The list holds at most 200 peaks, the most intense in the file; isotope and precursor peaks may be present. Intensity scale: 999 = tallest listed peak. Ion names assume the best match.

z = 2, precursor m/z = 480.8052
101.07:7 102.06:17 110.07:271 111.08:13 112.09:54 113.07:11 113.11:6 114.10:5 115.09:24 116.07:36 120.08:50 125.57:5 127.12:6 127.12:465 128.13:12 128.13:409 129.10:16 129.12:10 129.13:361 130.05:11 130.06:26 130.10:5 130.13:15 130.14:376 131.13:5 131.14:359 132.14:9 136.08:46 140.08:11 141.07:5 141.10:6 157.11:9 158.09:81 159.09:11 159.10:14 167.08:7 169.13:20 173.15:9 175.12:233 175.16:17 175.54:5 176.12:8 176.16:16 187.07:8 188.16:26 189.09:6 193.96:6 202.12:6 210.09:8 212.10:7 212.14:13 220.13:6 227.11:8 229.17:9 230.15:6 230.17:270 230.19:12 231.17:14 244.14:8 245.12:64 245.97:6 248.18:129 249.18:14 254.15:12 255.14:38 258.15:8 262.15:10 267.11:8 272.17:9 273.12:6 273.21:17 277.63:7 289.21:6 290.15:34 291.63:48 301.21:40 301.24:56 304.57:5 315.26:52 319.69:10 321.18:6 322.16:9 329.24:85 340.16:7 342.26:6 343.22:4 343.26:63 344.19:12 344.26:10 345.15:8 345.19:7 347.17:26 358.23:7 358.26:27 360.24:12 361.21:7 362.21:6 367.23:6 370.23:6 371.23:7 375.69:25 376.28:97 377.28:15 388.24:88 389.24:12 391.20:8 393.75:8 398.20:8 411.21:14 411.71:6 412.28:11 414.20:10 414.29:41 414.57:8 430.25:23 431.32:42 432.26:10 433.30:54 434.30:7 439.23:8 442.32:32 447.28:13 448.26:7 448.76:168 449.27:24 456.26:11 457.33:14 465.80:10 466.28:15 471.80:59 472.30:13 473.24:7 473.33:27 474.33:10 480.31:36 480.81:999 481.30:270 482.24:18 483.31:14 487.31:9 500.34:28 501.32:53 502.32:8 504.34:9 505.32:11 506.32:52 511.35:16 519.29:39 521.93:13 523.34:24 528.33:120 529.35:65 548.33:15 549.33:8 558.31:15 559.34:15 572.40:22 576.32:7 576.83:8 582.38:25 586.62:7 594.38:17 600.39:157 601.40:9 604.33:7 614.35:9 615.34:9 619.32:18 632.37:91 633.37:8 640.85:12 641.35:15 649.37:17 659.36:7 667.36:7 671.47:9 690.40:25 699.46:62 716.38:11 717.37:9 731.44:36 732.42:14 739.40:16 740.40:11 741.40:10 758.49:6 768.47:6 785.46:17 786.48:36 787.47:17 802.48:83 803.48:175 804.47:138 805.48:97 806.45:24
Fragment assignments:
175.12 → y1 +R
262.15 → y2 +S
361.21 → y3 +V
432.26 → y4 +A
519.29 → y5 +S
632.37 → y6 +I
329.24 → b1 +[TMT6plex]-V
442.32 → b2 +I
529.35 → b3 +S
600.39 → b4 +A
699.46 → b5 +V
157.11 → y1-H2O
158.09 → y1-NH3
244.14 → y2-H2O
245.12 → y2-NH3
344.19 → y3-NH3
614.35 → y6-H2O
615.34 → y6-NH3
511.35 → b3-H2O
582.38 → b4-H2O
768.47 → b6-H2O
301.24 → a1
572.40 → a4
671.47 → a5
471.80 → prec-H2O^2+
480.81 → prec^2+
258.15 → int. SAV
371.23 → int. ISAV
112.09 → Imm-R-NH3
230.17 → cleaved tag
127.12 → reporter
128.13 → reporter
128.13 → reporter
129.13 → reporter
130.13 → reporter
130.14 → reporter
131.13 → reporter
131.14 → reporter
132.14 → reporter isotope
176.12 → y1 isotope
231.17 → cleaved tag isotope
472.30 → prec-H2O^2+ isotope
601.40 → b4 isotope
633.37 → y6 isotope
Likeliest peptide: [TMT6plex]-VISAVSR
Assignment confidence: 99%
Other possibilities: none
Modified residues: a TMT 6/10/11-plex tag on the N-terminus
Matched intensity: 55%
Bonds covered: 6 of 6
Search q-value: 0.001
Protein match: Vav guanine nucleotide exchange factor 2 (VAV2, A0A8V1AAH7)
Location: 209-215
Species: Gallus gallus
Neutral mass: 959.596 Da

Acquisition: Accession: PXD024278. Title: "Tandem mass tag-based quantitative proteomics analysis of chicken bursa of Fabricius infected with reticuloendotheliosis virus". The sample was prepared from Gallus gallus. Enzyme: trypsin. The peptide ions were fragmented by HCD; the mass spectrometer was Q Exactive Plus.